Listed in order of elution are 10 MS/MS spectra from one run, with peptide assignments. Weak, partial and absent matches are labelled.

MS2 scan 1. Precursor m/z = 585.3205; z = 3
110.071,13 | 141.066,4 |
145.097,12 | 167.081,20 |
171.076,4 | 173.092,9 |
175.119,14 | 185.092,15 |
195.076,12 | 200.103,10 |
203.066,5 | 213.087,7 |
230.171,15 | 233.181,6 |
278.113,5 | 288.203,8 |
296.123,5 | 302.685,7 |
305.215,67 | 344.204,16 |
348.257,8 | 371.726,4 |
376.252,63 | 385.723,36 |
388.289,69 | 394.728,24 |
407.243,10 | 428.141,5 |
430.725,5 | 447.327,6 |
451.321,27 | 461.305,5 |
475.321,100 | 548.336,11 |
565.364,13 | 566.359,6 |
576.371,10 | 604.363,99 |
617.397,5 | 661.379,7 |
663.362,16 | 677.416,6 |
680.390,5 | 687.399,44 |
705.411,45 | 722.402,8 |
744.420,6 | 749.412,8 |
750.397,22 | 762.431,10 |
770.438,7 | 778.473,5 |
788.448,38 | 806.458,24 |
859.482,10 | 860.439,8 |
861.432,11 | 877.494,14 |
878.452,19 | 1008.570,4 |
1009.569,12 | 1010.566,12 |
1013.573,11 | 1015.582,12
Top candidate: no confident match

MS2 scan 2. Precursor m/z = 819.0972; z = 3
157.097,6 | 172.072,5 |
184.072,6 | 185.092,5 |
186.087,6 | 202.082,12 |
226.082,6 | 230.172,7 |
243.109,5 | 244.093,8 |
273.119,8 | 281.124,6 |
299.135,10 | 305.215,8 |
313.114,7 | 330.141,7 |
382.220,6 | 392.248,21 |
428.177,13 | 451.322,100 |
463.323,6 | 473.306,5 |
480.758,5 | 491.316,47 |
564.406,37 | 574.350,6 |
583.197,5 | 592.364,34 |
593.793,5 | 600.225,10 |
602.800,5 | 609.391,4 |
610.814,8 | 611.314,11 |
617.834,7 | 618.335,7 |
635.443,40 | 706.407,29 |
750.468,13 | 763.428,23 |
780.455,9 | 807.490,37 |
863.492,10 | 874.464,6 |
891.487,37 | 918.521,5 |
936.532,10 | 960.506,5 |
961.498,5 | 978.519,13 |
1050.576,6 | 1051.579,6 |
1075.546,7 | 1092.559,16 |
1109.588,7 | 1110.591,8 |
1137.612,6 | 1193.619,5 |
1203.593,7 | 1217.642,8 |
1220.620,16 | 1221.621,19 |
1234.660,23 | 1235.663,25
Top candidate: (tmtpro)-SVTNGQSNQPSNEGDAIK(tmtpro) with an M+1 precursor, probability 99%
Calculated mass: 2453.2643 Da | Share of listed intensity explained: 88% | From protein: Kinesin-like protein KIF15 (KIF15, Q9NS87)
Peak annotations:
451.322	y1
564.406	y2
635.443	y3
750.468	y4
807.490	y5
936.532	y6
1050.576	y7
1137.612	y8
1234.660	y9
617.834	y9++
392.248	b1
491.316	b2
592.364	b3
706.407	b4
763.428	b5
891.487	b6
978.519	b7
1092.559	b8
1220.620	b9
918.521	y6-H2O
1217.642	y9-NH3
473.306	b2-H2O
574.350	b3-H2O
874.464	b6-NH3
960.506	b7-H2O
961.498	b7-NH3
1203.593	b9-NH3
463.323	a2
863.492	a6
157.097	int. PS-CO
172.072	int. NG
184.072	int. SN-H2O
185.092	int. PS
186.087	int. GQ
202.082	int. SN
226.082	int. NE-H2O
243.109	int. NQ
244.093	int. NE
273.119	int. TNG
281.124	int. PSN-H2O
299.135	int. PSN
330.141	int. QSN
428.177	int. PSNE
600.225	int. PSNEGD
305.215	cleaved tag
618.335	y9++ isotope
1051.579	y7 isotope
1221.621	b9 isotope
1235.663	y9 isotope

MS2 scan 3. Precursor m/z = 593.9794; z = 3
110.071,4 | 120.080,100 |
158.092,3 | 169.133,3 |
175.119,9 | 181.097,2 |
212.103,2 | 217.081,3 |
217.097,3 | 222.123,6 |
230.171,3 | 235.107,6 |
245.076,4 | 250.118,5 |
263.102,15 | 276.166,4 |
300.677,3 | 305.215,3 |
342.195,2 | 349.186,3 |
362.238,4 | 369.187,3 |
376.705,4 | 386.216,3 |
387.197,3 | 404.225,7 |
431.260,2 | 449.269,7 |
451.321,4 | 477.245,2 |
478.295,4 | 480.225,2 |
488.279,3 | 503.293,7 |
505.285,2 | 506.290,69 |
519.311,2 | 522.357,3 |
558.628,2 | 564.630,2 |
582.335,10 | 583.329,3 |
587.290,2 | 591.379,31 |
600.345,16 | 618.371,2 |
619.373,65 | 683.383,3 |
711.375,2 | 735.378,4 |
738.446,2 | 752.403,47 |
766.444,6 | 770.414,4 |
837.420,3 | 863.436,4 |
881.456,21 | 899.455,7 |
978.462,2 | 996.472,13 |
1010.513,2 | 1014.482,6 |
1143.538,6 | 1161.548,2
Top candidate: (tmtpro)-GSGIFDEST(-h2o)PVQTR, probability 85%
Calculated mass: 1778.9124 Da | Share of listed intensity explained: 84% | From protein: Jupiter microtubule associated homolog 2 (JPT2, Q9H910)
Peak annotations:
175.119	y1
276.166	y2
404.225	y3
503.293	y4
600.345	y5
300.677	y5++
683.383	y6
342.195	y6++
770.414	y7
899.455	y8
1014.482	y9
1161.548	y10
362.238	b1
449.269	b2
506.290	b3
619.373	b4
766.444	b5
1010.513	b7
158.092	y1-NH3
386.216	y3-H2O
387.197	y3-NH3
582.335	y5-H2O
752.403	y7-H2O
376.705	y7-H2O++
996.472	y9-H2O
1143.538	y10-H2O
431.260	b2-H2O
488.279	b3-H2O
478.295	a3
591.379	a4
738.446	a5
181.097	int. T(-h2o)P
217.081	int. ES
235.107	int. FD-CO
245.076	int. DE
263.102	int. FD
120.080	imm. F
305.215	cleaved tag

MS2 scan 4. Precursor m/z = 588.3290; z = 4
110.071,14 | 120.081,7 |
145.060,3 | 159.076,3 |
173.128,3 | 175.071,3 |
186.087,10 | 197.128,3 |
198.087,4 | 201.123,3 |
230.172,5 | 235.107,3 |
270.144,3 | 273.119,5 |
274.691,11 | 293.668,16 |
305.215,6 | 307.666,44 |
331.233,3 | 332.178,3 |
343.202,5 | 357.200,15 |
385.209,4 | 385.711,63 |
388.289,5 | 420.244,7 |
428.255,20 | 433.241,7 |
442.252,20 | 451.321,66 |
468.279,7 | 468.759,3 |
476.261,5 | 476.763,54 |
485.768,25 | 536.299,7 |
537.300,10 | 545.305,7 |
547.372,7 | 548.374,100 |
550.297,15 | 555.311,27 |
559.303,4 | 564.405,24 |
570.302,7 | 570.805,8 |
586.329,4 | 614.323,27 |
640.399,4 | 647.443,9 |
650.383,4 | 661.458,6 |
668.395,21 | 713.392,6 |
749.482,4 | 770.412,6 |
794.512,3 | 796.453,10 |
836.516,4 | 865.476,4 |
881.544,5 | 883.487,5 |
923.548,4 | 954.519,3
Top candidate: (tmtpro)-YSLQSANASSLSSGQLK(tmtpro) with an M+1 precursor, probability 98%
Calculated mass: 2348.2833 Da | Share of listed intensity explained: 26% | From protein: Activity-dependent neuroprotector homeobox protein (ADNP, Q9H2P0)
Peak annotations:
451.321	y1
564.405	y2
749.482	y4
836.516	y5
923.548	y6
468.279	b1
555.311	b2
668.395	b3
796.453	b4
883.487	b5
954.519	b6
537.300	b2-H2O
650.383	b3-H2O
865.476	b5-H2O
640.399	a3
273.119	int. SAN
305.215	cleaved tag

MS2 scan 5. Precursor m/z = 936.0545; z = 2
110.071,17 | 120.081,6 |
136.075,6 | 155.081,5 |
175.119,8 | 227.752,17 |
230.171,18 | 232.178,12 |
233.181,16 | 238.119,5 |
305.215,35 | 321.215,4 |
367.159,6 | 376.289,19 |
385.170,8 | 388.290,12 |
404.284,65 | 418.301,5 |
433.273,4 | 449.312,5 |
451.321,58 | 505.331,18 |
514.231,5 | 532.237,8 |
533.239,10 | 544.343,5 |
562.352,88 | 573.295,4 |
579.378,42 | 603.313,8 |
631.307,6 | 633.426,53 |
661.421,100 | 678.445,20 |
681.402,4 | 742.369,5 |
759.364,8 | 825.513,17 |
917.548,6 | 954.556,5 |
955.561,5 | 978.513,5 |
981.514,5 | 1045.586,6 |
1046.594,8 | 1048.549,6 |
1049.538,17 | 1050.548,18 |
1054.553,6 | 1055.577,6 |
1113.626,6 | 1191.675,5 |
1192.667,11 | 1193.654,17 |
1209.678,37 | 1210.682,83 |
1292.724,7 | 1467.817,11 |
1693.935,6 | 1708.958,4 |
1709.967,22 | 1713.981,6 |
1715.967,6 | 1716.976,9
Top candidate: (tmtpro)-VTGVPGTEFVQK(tmtpro) with an M+1 precursor, probability 99%
Calculated mass: 1869.0857 Da | Share of listed intensity explained: 68% | From protein: Mitogen-activated protein kinase 13 (MAPK13, O15264)
Peak annotations:
451.321	y1
579.378	y2
678.445	y3
825.513	y4
954.556	y5
1209.678	y8
404.284	b1
505.331	b2
562.352	b3
661.421	b4
1045.586	b8
1192.667	b9
1191.675	y8-H2O
544.343	b3-H2O
376.289	a1
633.426	a4
155.081	int. PG
385.170	int. PGTE
532.237	int. PGTEF
631.307	int. PGTEFV
120.081	imm. F
305.215	cleaved tag
533.239	int. PGTEF isotope
955.561	y5 isotope
1046.594	b8 isotope
1210.682	y8 isotope

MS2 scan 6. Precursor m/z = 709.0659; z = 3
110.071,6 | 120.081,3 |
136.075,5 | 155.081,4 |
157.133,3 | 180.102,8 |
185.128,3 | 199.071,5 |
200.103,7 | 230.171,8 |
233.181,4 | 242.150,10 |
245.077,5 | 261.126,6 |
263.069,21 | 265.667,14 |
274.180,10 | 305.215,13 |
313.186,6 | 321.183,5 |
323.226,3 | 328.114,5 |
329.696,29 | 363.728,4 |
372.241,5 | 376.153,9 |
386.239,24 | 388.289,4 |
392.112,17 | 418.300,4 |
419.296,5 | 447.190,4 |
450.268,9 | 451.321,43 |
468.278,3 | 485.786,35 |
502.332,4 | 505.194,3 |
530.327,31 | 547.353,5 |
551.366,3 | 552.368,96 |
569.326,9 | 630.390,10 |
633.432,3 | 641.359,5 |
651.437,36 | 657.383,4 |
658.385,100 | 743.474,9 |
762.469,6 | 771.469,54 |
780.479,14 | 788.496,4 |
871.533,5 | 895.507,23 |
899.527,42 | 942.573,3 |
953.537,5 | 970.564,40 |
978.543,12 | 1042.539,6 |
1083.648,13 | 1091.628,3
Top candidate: (tmtpro)-PQQIQALM(ox)DEVTK(tmtpro), probability 99%
Calculated mass: 2124.1746 Da | Share of listed intensity explained: 75% | From protein: Methionine--tRNA ligase, cytoplasmic (MARS1, P56192)
Peak annotations:
451.321	y1
552.368	y2
651.437	y3
780.479	y4
895.507	y5
1042.539	y6
530.327	b2
658.385	b3
771.469	b4
899.527	b5
970.564	b6
1083.648	b7
633.432	y3-H2O
762.469	y4-H2O
978.543	y6-CH4SO
1091.628	y7-CH4SO
641.359	b3-NH3
953.537	b6-NH3
502.332	a2
630.390	a3
743.474	a4
871.533	a5
942.573	a6
157.133	int. AL-CO
185.128	int. AL
200.103	int. QA
242.150	int. QI
245.077	int. DE
261.126	int. LM(ox)
263.069	int. M(ox)D
313.186	int. IQA
376.153	int. LM(ox)D
392.112	int. M(ox)DE
447.190	int. ALM(ox)D
505.194	int. LM(ox)DE
305.215	cleaved tag

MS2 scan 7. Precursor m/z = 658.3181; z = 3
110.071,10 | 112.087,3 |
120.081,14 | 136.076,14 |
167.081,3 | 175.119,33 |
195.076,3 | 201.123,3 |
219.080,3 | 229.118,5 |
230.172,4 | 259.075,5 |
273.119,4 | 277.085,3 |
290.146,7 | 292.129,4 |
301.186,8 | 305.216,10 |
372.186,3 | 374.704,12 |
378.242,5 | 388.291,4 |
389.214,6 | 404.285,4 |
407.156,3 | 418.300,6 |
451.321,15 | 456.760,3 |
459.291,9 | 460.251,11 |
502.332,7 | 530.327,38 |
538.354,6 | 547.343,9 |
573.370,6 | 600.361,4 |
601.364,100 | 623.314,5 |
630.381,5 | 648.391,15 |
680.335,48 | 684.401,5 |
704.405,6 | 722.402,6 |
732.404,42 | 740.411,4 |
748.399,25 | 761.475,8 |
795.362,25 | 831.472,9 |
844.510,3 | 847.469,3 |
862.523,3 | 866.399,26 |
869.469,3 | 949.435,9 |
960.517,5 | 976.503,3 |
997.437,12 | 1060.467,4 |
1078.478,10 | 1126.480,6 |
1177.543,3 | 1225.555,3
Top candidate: (tmtpro)-PGAAM(ox)VEMADGYAVDR, probability 99%
Calculated mass: 1971.9355 Da | Share of listed intensity explained: 63% | From protein: Heterogeneous nuclear ribonucleoprotein L (HNRNPL, P14866)
Peak annotations:
175.119	y1
290.146	y2
389.214	y3
460.251	y4
623.314	y5
680.335	y6
795.362	y7
866.399	y8
997.437	y9
1126.480	y10
1225.555	y11
459.291	b2
530.327	b3
601.364	b4
748.399	b5
847.469	b6
976.503	b7
273.119	y2-NH3
372.186	y3-NH3
684.401	b5-CH4SO
502.332	a3
573.370	a4
201.123	int. VE-CO
219.080	int. AM(ox)
229.118	int. VE
292.129	int. GYA
407.156	int. ADGY
112.087	imm. R-NH3
136.076	imm. Y
305.216	cleaved tag

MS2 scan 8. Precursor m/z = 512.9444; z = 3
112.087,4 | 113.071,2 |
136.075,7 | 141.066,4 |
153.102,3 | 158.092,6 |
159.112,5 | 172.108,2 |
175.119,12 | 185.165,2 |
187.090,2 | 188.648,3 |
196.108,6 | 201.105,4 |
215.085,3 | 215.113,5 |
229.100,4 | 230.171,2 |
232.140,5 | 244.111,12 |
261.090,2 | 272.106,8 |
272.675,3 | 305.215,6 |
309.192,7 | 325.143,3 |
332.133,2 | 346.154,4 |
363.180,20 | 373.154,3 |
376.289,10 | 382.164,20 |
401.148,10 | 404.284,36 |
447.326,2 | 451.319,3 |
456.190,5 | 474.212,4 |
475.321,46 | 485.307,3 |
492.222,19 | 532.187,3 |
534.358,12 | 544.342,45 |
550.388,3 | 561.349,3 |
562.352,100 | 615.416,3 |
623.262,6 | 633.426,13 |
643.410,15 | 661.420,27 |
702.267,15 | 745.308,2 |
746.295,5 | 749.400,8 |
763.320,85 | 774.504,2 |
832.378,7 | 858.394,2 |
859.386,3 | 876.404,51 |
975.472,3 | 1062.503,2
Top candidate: (tmtpro)-VASVLGT(-h2o)MEMGR, probability 90%
Calculated mass: 1535.8125 Da | Share of listed intensity explained: 84% | From protein: Aflatoxin B1 aldehyde reductase member 2 (AKR7A2, O43488)
Peak annotations:
175.119	y1
232.140	y2
363.180	y3
492.222	y4
623.262	y5
763.320	y7
382.164	y7++
876.404	y8
975.472	y9
1062.503	y10
404.284	b1
475.321	b2
562.352	b3
661.420	b4
774.504	b5
158.092	y1-NH3
215.113	y2-NH3
346.154	y3-NH3
474.212	y4-H2O
745.308	y7-H2O
746.295	y7-NH3
373.154	y7-H2O++
858.394	y8-H2O
859.386	y8-NH3
544.342	b3-H2O
643.410	b4-H2O
376.289	a1
447.326	a2
534.358	a3
633.426	a4
113.071	int. GT(-h2o)-CO
141.066	int. GT(-h2o)
187.090	int. T(-h2o)M-CO
215.085	int. T(-h2o)M
261.090	int. ME
272.106	int. GT(-h2o)M
401.148	int. GT(-h2o)ME
112.087	imm. R-NH3
305.215	cleaved tag

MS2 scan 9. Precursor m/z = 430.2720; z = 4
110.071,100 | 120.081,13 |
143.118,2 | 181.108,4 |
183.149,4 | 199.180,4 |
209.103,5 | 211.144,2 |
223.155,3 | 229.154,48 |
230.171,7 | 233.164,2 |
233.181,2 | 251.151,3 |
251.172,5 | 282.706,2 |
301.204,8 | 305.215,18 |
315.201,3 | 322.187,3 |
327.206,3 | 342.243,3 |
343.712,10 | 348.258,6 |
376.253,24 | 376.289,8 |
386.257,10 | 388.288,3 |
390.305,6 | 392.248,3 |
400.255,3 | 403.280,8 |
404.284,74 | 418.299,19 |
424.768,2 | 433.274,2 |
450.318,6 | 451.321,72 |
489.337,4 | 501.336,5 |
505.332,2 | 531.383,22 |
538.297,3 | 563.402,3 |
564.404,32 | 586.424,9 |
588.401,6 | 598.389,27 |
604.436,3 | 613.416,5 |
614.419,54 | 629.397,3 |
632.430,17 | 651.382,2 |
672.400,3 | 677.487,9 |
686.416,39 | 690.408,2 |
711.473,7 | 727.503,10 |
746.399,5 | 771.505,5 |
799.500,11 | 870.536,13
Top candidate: (tmtpro)-ALT(-h2o)GGIAHLFK(tmtpro), probability 85%
Calculated mass: 1717.0536 Da | Share of listed intensity explained: 43% | From protein: Dihydrolipoyl dehydrogenase, mitochondrial (DLD, P09622)
Peak annotations:
451.321	y1
598.389	y2
711.473	y3
424.768	y4++
376.253	b1
489.337	b2
629.397	b4
686.416	b5
799.500	b6
870.536	b7
348.258	a1
771.505	a6
322.187	int. IAH
110.071	imm. H
120.081	imm. F
305.215	cleaved tag

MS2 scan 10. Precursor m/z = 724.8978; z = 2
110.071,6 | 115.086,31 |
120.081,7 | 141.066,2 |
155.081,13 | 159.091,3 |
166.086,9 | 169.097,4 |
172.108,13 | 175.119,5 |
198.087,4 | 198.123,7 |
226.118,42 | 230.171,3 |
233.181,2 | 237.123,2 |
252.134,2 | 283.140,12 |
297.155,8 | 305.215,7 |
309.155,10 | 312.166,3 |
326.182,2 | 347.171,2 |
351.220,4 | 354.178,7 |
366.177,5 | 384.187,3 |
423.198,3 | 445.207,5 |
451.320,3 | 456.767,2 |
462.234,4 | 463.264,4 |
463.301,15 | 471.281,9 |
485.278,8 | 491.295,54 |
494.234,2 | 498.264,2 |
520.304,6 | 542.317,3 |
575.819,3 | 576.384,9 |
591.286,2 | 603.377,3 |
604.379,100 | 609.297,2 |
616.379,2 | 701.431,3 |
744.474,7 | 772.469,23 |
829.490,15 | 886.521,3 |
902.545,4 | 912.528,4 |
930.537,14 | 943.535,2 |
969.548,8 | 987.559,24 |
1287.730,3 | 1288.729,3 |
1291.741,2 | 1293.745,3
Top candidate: (tmtpro)-WLPAGTGPQAF, probability 99%
Calculated mass: 1447.7784 Da | Share of listed intensity explained: 72% | From protein: Vasodilator-stimulated phosphoprotein (VASP, P50552)
Peak annotations:
166.086	y1
237.123	y2
462.234	y4
491.295	b1
604.379	b2
701.431	b3
772.469	b4
829.490	b5
930.537	b6
987.559	b7
347.171	y3-H2O
445.207	y4-NH3
912.528	b6-H2O
969.548	b7-H2O
463.301	a1
576.384	a2
744.474	a4
902.545	a6
155.081	int. GP
169.097	int. PA
198.123	int. PQ-CO
226.118	int. PQ
283.140	int. GPQ
297.155	int. PQA
354.178	int. GPQA
384.187	int. TGPQ
120.081	imm. F
159.091	imm. W
305.215	cleaved tag

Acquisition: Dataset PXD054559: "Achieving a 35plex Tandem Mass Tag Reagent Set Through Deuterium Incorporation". The sample comes from Homo sapiens. Experimental condition: material: cells. The digest was prepared with trypsin. The peptide ions were fragmented by HCD.